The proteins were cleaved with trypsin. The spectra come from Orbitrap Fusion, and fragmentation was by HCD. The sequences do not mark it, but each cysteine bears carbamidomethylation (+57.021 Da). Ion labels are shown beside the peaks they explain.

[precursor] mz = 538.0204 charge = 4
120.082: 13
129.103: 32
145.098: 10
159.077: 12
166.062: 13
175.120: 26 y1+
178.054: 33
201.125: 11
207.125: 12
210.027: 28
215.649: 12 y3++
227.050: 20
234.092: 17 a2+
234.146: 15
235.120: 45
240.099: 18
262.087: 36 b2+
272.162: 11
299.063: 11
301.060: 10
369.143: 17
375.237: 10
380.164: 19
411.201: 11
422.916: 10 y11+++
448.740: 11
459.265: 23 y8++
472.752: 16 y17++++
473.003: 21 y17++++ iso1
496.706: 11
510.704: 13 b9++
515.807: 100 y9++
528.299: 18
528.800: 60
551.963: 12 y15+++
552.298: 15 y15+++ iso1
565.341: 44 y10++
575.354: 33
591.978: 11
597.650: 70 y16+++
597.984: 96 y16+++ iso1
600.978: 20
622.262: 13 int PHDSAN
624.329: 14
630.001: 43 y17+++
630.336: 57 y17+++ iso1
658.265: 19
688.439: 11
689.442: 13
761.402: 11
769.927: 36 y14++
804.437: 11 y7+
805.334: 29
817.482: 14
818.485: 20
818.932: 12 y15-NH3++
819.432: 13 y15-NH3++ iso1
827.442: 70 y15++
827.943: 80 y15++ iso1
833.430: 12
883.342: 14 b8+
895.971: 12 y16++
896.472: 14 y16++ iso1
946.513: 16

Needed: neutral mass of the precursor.
It is 2148.052 Da, since (m/z − 1.00728) × 4 gives that value.

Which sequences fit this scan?
TCPHDSANHVILSGTEVRR [near certain]